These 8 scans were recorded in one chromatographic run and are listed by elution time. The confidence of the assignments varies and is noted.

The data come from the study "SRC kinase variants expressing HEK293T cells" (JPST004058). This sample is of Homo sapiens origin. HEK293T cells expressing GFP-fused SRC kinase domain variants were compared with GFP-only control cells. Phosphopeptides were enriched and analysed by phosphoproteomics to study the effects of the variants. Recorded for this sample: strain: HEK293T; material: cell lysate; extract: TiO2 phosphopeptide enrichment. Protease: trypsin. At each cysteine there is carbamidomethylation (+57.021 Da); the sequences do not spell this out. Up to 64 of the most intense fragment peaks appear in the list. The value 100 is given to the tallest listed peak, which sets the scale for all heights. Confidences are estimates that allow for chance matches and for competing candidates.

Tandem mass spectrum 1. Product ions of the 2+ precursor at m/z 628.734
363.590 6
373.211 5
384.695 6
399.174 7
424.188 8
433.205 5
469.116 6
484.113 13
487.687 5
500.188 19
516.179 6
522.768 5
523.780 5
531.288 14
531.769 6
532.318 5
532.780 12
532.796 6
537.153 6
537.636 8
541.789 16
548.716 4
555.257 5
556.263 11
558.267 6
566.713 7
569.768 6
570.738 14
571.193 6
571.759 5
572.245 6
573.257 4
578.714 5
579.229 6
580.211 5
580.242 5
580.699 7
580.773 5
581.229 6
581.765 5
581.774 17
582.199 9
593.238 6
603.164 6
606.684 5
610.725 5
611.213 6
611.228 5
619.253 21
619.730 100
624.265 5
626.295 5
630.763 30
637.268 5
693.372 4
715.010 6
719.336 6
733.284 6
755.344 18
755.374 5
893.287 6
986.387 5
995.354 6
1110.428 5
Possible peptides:
1. EEY[Phospho]EAHQDR | 0.90
Calculated mass: 1255.4507 Da | Cleavages seen: 3 of 8 | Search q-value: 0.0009 | Protein: E3 ubiquitin-protein ligase RING1 (RING1, Q06587) | Species: Homo sapiens | Measured neutral mass: 1255.453 Da
Peak identities:
- y4, 555.257
- y5, 626.295
- y6, 755.344
- b3-H2O, 484.113
- p-H2O^2, 619.730

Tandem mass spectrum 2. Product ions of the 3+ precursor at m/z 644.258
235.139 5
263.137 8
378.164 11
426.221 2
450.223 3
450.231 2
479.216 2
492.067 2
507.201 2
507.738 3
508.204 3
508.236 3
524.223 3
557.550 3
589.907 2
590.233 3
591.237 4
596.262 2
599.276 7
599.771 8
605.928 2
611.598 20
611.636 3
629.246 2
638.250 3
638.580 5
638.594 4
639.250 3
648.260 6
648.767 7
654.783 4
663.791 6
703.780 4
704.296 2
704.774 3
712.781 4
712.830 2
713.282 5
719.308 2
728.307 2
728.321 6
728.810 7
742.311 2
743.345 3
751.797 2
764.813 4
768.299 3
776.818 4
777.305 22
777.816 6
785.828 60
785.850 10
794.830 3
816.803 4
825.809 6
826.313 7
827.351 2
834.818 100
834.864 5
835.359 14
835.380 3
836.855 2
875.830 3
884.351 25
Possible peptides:
1. YVDT[Phospho]YKY[Phospho]LEEEYR | 0.40
2. YVDTY[Phospho]KY[Phospho]LEEEYR | 0.30
3. YVDT[Phospho]Y[Phospho]KYLEEEYR | 0.10
4. YVDTYKY[Phospho]LEEEY[Phospho]R | 0.05
Protein: Lysosomal-trafficking regulator (LYST, Q99698) | Species: Homo sapiens | Measured neutral mass: 1929.752 Da
Peak identities (top candidate):
- y4, 596.262
- y10^2, 777.305
- y11^2, 834.818
- y12^2, 884.351
- b2, 263.137
- b3, 378.164
- y10-H3PO4^2, 728.307
- y10-H2O^2, 768.299
- y11-H3PO4^2, 785.828
- y11-H2O^2, 825.809
- y11-NH3^2, 826.313
- y12-H3PO4^2, 835.359
- y12-NH3^2, 875.830
- p-H3PO4^3, 611.598
- p-H2O^3, 638.250
- p-NH3^3, 638.580

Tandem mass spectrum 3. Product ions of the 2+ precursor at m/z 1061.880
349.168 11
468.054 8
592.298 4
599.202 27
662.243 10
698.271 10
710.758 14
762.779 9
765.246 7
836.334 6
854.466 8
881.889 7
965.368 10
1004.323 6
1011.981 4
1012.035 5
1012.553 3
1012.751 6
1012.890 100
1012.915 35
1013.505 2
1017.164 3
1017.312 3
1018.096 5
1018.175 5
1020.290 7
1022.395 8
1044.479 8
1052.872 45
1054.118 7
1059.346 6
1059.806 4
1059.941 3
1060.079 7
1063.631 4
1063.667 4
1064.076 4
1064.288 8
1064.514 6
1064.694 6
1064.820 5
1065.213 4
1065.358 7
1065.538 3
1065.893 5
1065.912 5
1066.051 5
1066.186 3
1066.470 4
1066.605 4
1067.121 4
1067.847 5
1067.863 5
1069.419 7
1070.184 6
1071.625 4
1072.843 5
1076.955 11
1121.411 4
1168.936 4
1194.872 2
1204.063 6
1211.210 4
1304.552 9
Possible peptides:
1. [Gln->pyro-Glu]-QNGSNDSDRYS[Phospho]DNEEDSK | 0.25
2. [Gln->pyro-Glu]-QNGSNDS[Phospho]DRYSDNEEDSK | 0.20
3. [Gln->pyro-Glu]-QNGSNDSDRY[Phospho]SDNEEDSK | 0.10
Measured neutral mass: 2121.745 Da
Peak identities (top candidate):
- y3, 349.168
- y7, 836.334
- y12^2, 762.779
- b6, 599.202
- y11-NH3^2, 710.758
- p-H3PO4^2, 1012.890
- p-H2O^2, 1052.872

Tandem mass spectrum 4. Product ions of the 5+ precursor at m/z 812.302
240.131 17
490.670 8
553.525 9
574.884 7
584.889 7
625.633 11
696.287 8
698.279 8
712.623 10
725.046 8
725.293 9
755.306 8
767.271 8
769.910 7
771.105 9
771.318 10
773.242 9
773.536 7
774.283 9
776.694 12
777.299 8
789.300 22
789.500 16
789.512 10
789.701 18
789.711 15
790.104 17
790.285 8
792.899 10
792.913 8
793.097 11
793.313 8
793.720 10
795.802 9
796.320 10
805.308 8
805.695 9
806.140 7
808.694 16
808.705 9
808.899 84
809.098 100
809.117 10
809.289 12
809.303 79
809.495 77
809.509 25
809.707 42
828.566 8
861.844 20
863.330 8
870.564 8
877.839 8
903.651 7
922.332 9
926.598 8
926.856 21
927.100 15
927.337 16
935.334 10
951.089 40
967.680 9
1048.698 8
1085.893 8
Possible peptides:
1. QKPES[Phospho]DDDS[Phospho]DRENKGEDTEMQNDSFHSDSHM[Oxidation]DR | 0.25
2. QKPES[Phospho]DDDSDRENKGEDT[Phospho]EMQNDSFHSDSHM[Oxidation]DR | 0.10
3. QKPESDDDS[Phospho]DRENKGEDT[Phospho]EMQNDSFHSDSHM[Oxidation]DR | 0.05
4. QKPES[Phospho]DDDSDRENKGEDTEMQNDS[Phospho]FHSDSHM[Oxidation]DR | 0.05
Measured neutral mass: 4056.474 Da
Peak identities (top candidate):
- y7, 863.330
- y13^2, 796.320
- y14^2, 861.844
- y14^3, 574.884
- b22^3, 903.651
- b2-NH3, 240.131
- b12-NH3^2, 773.242
- b15-H2O^2, 922.332
- p-H2O^5, 808.694
- p-NH3^5, 808.899
- p-NH3^5+i, 809.098
- p-NH3^5+2i, 809.303
- p-NH3^5+3i, 809.509

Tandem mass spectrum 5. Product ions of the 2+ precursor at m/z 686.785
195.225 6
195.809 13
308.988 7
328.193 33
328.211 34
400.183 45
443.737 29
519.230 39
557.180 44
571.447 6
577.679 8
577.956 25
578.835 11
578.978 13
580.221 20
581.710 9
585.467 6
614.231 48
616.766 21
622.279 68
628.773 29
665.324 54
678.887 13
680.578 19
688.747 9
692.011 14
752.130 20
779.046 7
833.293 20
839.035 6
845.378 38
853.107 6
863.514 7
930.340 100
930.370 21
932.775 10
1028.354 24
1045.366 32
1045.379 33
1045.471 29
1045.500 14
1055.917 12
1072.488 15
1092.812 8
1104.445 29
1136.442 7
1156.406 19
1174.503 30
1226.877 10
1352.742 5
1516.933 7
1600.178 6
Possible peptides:
1. AKQDPSY[Phospho]Y[Phospho]LK | 0.85
Calculated mass: 1371.5513 Da | Cleavages seen: 4 of 9 | Protein: RING-type E3 ubiquitin-protein ligase PPIL2 (PPIL2, Q13356) | Species: Homo sapiens | Measured neutral mass: 1371.555 Da
Peak identities:
- y5, 833.293
- y6, 930.340
- y7, 1045.366
- b3, 328.193
- b8^2, 557.180
- y7-NH3, 1028.354
- y8-NH3, 1156.406

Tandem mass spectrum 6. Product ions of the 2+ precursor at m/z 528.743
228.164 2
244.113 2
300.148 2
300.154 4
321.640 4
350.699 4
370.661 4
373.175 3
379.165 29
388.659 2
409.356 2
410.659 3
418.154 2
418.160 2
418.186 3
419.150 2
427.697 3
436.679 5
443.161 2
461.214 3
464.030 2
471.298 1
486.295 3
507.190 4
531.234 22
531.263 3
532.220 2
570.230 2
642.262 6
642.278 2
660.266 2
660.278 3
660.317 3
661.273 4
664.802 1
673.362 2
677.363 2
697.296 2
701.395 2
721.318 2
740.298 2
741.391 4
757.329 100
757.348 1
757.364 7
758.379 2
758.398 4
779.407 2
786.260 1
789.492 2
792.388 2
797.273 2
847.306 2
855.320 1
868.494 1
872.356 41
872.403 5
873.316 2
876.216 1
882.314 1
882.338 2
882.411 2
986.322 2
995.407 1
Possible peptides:
1. ALDPEIY[Phospho]R | 0.99
Calculated mass: 1055.4689 Da | Cleavages seen: 5 of 7 | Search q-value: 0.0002 | Protein: UDP-N-acetylglucosamine transferase subunit ALG13 (ALG13, Q9NP73) | Species: Homo sapiens | Measured neutral mass: 1055.471 Da
Peak identities:
- y2, 418.154
- y3, 531.234
- y4, 660.278
- y5, 757.329
- y5^2, 379.165
- y6, 872.356
- y6^2, 436.679
- b3, 300.154
- y4-H2O, 642.262
- y4-H2O^2, 321.640
- y5-NH3, 740.298
- y5-NH3^2, 370.661
- y6-NH3, 855.320

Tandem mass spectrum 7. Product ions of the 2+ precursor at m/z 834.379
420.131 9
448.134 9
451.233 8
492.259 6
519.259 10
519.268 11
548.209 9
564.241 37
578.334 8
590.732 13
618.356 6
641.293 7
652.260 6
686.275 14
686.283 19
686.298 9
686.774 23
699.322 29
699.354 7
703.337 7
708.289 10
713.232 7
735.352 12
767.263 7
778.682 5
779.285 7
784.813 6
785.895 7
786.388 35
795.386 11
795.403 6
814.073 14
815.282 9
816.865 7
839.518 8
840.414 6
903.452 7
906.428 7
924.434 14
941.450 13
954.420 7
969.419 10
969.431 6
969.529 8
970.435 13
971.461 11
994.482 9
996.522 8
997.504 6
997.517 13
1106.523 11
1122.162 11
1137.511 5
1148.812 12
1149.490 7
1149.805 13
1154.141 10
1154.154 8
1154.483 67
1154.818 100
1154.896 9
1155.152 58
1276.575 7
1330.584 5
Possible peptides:
1. YREDYIEPALY[Phospho]R | 0.90
Calculated mass: 1666.7392 Da | Cleavages seen: 4 of 11 | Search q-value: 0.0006 | Protein: Lysine-specific demethylase 4A (KDM4A, O75164) | Species: Homo sapiens | Measured neutral mass: 1666.743 Da
Peak identities:
- y5, 699.322
- y7, 941.450
- b4, 564.241
- b7, 969.431
- b9, 1137.511

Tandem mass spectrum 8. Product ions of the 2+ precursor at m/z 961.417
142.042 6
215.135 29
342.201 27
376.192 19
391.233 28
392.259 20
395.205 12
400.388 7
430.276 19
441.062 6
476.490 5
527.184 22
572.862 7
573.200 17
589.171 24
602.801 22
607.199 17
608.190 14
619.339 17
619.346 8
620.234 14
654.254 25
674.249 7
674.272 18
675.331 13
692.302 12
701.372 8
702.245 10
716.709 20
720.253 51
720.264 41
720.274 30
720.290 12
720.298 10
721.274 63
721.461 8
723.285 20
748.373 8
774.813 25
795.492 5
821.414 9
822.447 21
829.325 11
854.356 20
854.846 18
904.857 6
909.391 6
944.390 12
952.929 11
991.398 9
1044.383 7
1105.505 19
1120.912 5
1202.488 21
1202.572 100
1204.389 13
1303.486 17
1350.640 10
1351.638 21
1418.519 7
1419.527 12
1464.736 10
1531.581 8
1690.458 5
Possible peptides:
1. TLY[Phospho]DFPGNDAEDLPFK | 0.99
Calculated mass: 1920.8183 Da | Cleavages seen: 8 of 15 | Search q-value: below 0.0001 | Protein: Crk-like protein (CRKL, P46109) | Species: Homo sapiens | Measured neutral mass: 1920.819 Da
Peak identities:
- y3, 391.233
- y5, 619.346
- y6, 748.373
- y10, 1105.505
- y11, 1202.572
- y12^2, 675.331
- y14^2, 854.356
- b2, 215.135
- b4, 573.200
- b5, 720.264
- b11, 1303.486
- b12, 1418.519
- b13, 1531.581
- b5-H2O, 702.245